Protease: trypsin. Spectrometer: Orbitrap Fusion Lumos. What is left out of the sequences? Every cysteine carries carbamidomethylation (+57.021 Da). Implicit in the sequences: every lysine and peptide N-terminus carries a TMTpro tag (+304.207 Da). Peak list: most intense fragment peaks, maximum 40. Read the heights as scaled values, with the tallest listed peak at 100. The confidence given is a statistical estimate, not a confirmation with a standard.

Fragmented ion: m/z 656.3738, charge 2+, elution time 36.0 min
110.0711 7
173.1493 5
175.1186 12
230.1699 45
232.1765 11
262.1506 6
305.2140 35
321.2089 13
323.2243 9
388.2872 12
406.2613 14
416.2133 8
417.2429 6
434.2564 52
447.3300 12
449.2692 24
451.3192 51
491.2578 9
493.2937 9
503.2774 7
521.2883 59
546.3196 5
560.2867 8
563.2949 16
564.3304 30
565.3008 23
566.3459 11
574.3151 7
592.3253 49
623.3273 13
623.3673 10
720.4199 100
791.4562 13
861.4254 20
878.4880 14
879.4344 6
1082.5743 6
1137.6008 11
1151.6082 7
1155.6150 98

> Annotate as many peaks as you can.
451.3192: y1+ +K
566.3459: y2+ +D
623.3673: y3+ +G
720.4199: y4+ +P
791.4562: y5+ +A
878.4880: y6+ +S
434.2564: b1+ +E
521.2883: b2+ +S
592.3253: b3+ +A
861.4254: b6+ +PGD
503.2774: b2-H2O+
574.3151: b3-H2O+
406.2613: a1+
493.2937: a2+
564.3304: a3+
305.2140: whole tag

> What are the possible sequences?
ESAPGDK
Est. probability: 0.99